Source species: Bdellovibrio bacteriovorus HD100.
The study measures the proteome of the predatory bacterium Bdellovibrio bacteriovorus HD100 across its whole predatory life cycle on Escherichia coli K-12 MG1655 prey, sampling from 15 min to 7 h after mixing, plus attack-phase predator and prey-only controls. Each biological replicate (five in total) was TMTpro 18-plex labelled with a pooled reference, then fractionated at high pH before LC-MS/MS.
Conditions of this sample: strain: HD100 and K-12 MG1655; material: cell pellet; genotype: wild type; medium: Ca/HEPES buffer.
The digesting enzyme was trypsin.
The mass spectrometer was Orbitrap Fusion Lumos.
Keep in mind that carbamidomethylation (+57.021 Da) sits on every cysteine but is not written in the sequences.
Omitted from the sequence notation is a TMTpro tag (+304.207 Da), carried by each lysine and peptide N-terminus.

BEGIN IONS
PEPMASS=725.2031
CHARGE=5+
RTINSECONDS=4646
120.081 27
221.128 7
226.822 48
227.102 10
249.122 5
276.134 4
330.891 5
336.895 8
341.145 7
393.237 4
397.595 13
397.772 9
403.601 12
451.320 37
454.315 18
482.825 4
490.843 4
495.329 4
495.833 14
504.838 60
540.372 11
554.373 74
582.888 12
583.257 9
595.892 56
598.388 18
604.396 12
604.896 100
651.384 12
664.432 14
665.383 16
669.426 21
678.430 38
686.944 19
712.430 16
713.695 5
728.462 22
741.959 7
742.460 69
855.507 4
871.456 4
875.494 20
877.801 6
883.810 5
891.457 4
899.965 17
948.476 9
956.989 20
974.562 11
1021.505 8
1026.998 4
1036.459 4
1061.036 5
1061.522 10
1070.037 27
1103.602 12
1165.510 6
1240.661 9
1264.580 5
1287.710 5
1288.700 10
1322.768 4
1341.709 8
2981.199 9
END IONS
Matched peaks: 451.320 [y1 +K] | 598.388 [y2 +F] | 712.430 [y3 +N] | 875.494 [y4 +Y] | 974.562 [y5 +V] | 1103.602 [y6 +E] | 1240.661 [y7 +H] | 1341.709 [y8 +T] | 871.456 [y12²⁺] | 899.965 [y13²⁺ +G] | 956.989 [y14²⁺ +N] | 1021.505 [y15²⁺ +E] | 1070.037 [y16²⁺ +P] | 713.695 [y16³⁺] | 397.772 [b2²⁺ +GK] | 454.315 [b3²⁺ +L] | 504.838 [b4²⁺ +T] | 554.373 [b5²⁺ +V] | 604.896 [b6²⁺ +T] | 678.430 [b7²⁺ +F] | 742.460 [b8²⁺ +Q] | 855.507 [b10²⁺ +PE] | 891.457 [y13-NH3²⁺] | 948.476 [y14-NH3²⁺] | 1061.036 [y16-H2O²⁺] | 1061.522 [y16-NH3²⁺] | 495.833 [b4-H2O²⁺] | 595.892 [b6-H2O²⁺] | 669.426 [b7-H2O²⁺] | 221.128 [int(TF-CO)] | 227.102 [int(PE)] | 249.122 [int(TF)] | 276.134 [int(FQ)] | 341.145 [int(PEN)] | 120.081 [imm(F)]
Proposed sequence: GKLTVTFQPENGGETITHEVYNFK
Confidence: 99%
Mods: only the fixed ones
Formula: C146[13C]21H260N34[15N]6O48
Monoisotopic mass: 3620.9660 Da
Backbone bonds with an ion: 19 of 23
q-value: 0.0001
From protein: Isocitrate dehydrogenase [NADP] (icdA, Q6MH39)
Residues: 150-173
Protein's organism: Bdellovibrio bacteriovorus
Observed mass: 3620.979 Da